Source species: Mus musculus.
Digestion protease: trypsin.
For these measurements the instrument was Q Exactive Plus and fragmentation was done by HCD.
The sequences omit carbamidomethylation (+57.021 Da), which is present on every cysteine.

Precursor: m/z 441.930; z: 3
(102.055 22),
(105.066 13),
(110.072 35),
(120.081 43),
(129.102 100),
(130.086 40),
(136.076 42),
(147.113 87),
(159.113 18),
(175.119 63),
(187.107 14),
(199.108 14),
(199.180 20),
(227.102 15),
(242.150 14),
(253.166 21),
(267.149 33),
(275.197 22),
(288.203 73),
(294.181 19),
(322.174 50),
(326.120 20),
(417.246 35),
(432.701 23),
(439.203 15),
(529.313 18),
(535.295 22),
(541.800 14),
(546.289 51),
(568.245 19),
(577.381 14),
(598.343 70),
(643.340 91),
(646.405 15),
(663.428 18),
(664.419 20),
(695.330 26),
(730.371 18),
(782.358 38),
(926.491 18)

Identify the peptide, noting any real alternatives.
KLRPVSPEEIR [0.99]

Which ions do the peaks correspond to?
* 102.06 = imm. E
* 159.11 = internal-VS-CO
* 175.12 = y1
* 187.11 = internal-VS
* 199.11 = internal-PE-CO
* 227.10 = internal-PE
* 288.20 = y2
* 322.17 = y5 2+
* 417.25 = y3
* 541.80 = y9 2+
* 546.29 = y4
* 577.38 = b5-NH3
* 598.34 = y10 2+
* 643.34 = y5
* 663.43 = b6-H2O
* 664.42 = b6-NH3
* 730.37 = y6
* 926.49 = y8